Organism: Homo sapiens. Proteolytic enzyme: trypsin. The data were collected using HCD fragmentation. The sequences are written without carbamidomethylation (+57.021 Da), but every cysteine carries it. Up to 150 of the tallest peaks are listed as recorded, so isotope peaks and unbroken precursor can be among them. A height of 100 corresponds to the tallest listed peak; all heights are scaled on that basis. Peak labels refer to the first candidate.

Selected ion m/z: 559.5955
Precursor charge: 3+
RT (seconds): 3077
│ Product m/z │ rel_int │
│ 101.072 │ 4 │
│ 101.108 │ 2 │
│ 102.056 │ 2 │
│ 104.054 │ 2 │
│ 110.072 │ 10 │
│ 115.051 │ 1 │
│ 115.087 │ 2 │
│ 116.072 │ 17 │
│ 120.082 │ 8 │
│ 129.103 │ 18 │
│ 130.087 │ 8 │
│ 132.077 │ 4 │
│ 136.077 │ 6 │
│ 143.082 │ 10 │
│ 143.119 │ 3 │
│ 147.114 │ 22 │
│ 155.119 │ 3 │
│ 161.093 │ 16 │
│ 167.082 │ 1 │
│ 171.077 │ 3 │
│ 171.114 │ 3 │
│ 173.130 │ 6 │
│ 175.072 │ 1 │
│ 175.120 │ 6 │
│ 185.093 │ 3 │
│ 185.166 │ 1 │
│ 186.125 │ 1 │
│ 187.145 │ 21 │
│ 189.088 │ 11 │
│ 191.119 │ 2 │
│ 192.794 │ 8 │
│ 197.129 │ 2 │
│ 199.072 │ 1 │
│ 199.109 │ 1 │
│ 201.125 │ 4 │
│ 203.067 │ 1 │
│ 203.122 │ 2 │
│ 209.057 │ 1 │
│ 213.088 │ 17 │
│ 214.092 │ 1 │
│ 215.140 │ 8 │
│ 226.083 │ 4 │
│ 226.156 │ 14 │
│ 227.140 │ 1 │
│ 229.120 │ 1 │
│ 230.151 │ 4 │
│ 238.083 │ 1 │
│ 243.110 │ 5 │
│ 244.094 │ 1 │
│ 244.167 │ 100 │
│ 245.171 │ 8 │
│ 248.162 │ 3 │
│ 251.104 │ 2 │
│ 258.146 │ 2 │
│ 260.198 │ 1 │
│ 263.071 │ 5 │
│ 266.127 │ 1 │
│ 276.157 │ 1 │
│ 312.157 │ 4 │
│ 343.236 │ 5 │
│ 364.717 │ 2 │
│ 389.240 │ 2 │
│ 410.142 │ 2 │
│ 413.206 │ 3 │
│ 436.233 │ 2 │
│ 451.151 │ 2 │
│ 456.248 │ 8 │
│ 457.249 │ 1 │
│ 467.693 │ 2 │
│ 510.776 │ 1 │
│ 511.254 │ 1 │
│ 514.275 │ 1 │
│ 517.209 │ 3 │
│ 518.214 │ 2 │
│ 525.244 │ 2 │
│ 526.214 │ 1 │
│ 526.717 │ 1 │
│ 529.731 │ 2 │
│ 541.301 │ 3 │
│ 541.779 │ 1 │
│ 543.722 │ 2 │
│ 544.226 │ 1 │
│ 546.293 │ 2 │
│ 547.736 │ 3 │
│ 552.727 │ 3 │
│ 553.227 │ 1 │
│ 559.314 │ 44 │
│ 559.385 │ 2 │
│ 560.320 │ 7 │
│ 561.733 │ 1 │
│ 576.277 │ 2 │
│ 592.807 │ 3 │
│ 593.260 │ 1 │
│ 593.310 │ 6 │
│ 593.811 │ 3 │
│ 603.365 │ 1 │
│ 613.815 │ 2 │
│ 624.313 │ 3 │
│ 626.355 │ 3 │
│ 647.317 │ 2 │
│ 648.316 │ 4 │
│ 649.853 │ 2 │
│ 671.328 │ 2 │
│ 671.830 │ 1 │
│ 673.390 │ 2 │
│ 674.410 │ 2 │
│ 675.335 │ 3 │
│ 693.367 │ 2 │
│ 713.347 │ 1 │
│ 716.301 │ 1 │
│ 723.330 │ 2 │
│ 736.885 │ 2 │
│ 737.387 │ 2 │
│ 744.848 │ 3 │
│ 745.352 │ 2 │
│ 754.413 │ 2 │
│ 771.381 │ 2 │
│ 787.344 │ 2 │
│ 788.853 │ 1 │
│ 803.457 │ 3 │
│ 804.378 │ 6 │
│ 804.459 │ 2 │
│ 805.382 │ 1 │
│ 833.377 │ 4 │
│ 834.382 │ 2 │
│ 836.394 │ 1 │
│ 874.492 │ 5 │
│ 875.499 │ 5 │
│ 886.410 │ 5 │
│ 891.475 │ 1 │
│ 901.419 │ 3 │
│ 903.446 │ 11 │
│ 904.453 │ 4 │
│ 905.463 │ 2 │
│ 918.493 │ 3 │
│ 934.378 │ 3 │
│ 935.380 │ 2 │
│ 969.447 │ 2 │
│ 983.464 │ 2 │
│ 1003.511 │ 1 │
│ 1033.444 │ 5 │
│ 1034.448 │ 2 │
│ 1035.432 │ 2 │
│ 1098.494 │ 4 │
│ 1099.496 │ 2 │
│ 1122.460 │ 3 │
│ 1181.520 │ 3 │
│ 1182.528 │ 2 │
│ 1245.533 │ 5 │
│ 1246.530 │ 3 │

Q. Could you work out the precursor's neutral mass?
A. Applying (m/z − 1.00728) × 3 yields 1675.765 Da.

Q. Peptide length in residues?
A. 15 residues in total.

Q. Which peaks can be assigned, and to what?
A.
m/z 101.072: imm(Q)
m/z 101.108: imm(K)
m/z 104.054: imm(M)
m/z 110.072: imm(H)
m/z 120.082: imm(F)
m/z 129.103: y1-H2O
m/z 130.087: y1-NH3
m/z 147.114: y1
m/z 161.093: a2
m/z 171.077: b2-H2O
m/z 189.088: b2
m/z 226.156: y2-H2O
m/z 227.140: y2-NH3
m/z 244.167: y2
m/z 245.171: y2 isotope
m/z 312.157: int. VPD
m/z 410.142: int. M[Oxidation]DF
m/z 436.233: int. HQAV
m/z 451.151: b4
m/z 456.248: y4
m/z 457.249: y4 isotope
m/z 517.209: b9-H2O++
m/z 526.214: b9++
m/z 526.717: b9++ isotope
m/z 552.727: b10-H2O++
m/z 553.227: b10-H2O++ isotope
m/z 561.733: b10++
m/z 613.815: y11++
m/z 626.355: y6
m/z 671.328: y12++
m/z 671.830: y12++ isotope
m/z 737.387: y7-NH3
m/z 744.848: y13++
m/z 745.352: y13++ isotope
m/z 754.413: y7
m/z 891.475: y8
m/z 1122.460: b10

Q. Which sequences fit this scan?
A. STM[Oxidation]DFSTHQAVPDPK (very high, 99%)

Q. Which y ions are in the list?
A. y1, y2, y4, y6, y7, y8, y11, y12 and y13.

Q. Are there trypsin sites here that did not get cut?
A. None.

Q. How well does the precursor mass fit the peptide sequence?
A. Referenced to the computed m/z of 559.5910, the error is +8.0 ppm.